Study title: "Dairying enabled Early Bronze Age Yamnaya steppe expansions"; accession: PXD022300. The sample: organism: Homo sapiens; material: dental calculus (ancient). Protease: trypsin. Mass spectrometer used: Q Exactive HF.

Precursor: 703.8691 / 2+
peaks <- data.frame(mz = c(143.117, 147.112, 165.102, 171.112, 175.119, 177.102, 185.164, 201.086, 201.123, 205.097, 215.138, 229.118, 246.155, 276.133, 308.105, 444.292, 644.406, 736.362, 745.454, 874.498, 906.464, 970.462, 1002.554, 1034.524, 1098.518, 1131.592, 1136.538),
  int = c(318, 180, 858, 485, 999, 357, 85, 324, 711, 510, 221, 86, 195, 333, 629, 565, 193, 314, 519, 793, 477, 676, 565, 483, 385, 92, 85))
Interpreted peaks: 175.119 is y1+ | 444.292 is y4+ | 644.406 is y6+ | 745.454 is y7+ | 874.498 is y8+ | 1002.554 is y9+ | 1131.592 is y10+ | 205.097 is b2+ | 276.133 is b3+ | 177.102 is a2+ | 143.117 is int(GI-CO) | 171.112 is int(GI) | 201.086 is int(AE) | 201.123 is int(TV)
Proposed peptide: GFAEQETTVGIVR (near certain, 99%)
Error: +2.5 ppm | Explained intensity: 59% | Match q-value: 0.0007 | Measured neutral mass: 1405.724 Da | Order not shown by the fragments: G1-F2, T8-V9, G10-V12